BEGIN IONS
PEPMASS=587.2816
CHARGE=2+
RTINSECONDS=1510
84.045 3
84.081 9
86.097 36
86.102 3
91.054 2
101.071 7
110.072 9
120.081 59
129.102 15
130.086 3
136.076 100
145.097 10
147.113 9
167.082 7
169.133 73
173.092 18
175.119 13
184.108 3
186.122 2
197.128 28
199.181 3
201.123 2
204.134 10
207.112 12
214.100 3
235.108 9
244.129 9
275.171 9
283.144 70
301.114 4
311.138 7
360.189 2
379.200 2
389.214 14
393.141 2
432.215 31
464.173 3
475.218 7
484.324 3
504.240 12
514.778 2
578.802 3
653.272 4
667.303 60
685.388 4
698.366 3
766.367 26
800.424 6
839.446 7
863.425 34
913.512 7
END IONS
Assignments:
- y1 +K, 147.113
- y2 +G, 204.134
- y3 +A, 275.171
- y4 +N, 389.214
- y5 +D, 504.240
- y6 +Y, 667.303
- y7 +V, 766.367
- y8 +P, 863.425
- y8²⁺, 432.215
- b2 +YF, 311.138
- y1-H2O, 129.102
- y1-NH3, 130.086
- y2-H2O, 186.122
- a2, 283.144
- int(PV-CO), 169.133
- int(PV), 197.128
- int(DNA), 301.114
- int(PVY), 360.189
- int(YDN), 393.141
- int(YDNA), 464.173
- int(PVYD), 475.218
- immonium K-NH3, 84.081
- immonium F, 120.081
- immonium Y, 136.076
Proposed peptide: YFPVYDNAGK
Est. probability: 99%
Chemical formula: C56H76N12O16
Precursor error: -1.3 ppm
Intensity explained: 75%
Bonds covered: 8 of 9
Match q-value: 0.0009

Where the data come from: Origin (species): Salmonella enterica subsp. enterica serovar Cerro. Sample conditions: strain: Cerro 87; material: cell lysate pull-down; medium: LB; treatment: PT-modified DNA probe B12 pull-down. The enzyme used for digestion was trypsin. Instrument: Q Exactive.